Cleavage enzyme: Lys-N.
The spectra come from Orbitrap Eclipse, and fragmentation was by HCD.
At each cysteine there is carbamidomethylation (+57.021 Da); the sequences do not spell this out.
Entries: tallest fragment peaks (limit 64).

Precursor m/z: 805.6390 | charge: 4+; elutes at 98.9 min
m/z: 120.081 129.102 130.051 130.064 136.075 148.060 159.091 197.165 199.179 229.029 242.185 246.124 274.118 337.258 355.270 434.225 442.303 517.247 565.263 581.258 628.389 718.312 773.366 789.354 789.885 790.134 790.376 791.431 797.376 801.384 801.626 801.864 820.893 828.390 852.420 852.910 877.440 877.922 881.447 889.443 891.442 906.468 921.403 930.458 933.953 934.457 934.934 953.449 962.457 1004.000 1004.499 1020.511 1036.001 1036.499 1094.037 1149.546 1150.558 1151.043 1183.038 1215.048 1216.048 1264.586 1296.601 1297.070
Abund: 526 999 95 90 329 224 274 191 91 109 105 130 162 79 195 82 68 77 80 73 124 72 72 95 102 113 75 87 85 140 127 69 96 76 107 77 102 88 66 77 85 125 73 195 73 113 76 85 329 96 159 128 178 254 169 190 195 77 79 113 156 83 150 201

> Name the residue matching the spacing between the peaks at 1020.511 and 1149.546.
A gap of 129.035 fits glutamate (E), residue mass 129.043.

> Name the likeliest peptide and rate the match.
KLISWYDNEFGYSNRVVDLMAHM(+15.99)ASKE [90%]; alternatively KLISWYDNEFGYSNRVVDLM(+15.99)AHMASKE [10%]
Same sequence; the site is what is uncertain.

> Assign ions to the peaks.
120.08 [imm. F], 130.05 [y1-H2O], 136.08 [imm. Y], 148.06 [y1], 159.09 [imm. W], 242.19 [b2], 246.12 [SW-CO internal], 274.12 [SW internal], 337.26 [b3-H2O], 355.27 [b3], 434.23 [y4], 442.30 [b4], 517.25 [y9++], 581.26 [y5], 628.39 [b5], 718.31 [y6], 789.35 [y7], 791.43 [b6], 801.38 [precursor-NH3++++], 852.42 [y15++], 889.44 [b7-NH3], 906.47 [b7], 930.46 [y17-CH4SO++], 933.95 [y16++], 934.46 [y16++ isotope], 953.45 [y17-H2O++], 962.46 [y17++], 1020.51 [b8], 1036.00 [y18++], 1036.50 [b17++], 1094.04 [b18++], 1149.55 [b9], 1150.56 [b19++], 1183.04 [y21-CH4SO++], 1215.05 [y21++], 1296.60 [b10]